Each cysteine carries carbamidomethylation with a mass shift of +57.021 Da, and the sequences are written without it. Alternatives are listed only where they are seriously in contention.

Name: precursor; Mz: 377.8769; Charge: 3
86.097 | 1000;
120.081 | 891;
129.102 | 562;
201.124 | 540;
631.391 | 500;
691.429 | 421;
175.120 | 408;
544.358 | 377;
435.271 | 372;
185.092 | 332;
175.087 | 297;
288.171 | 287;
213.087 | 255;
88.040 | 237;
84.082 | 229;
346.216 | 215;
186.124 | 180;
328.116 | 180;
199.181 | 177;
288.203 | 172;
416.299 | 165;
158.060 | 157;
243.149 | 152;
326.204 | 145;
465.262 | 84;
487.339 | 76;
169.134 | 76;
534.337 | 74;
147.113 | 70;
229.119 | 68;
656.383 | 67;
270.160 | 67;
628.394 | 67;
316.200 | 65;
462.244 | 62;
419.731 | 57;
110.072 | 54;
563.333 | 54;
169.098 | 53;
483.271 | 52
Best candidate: DPDIFGAIRK, probability 99%
Modified residues: none | Molecular formula: C51H82N14O15 | Error: +0.4 ppm | Explained intensity: 60% | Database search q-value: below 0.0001 | Organism: Paracoccus denitrificans | Residues the ladder does not order: D1-P2, I8-R9
Annotated peaks:
immonium K-NH3: 84.082
immonium L/I: 86.097
a1: 88.040
immonium F: 120.081
y1-H2O: 129.102
y1: 147.113
a2: 185.092
DI-CO internal: 201.124
b2: 213.087
DI internal: 229.119
b3: 328.116
y6^2+: 346.216
y3: 416.299
y4: 487.339
y5: 544.358
y6: 691.429

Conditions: The sample was prepared from Paracoccus denitrificans PD1222. Experimental condition: strain: PD1222; material: cells; time: mid-exponential phase; extract: SDS lysate, tryptic peptides (SP3). Protein digestion was performed with trypsin. Spectra were acquired on Q Exactive.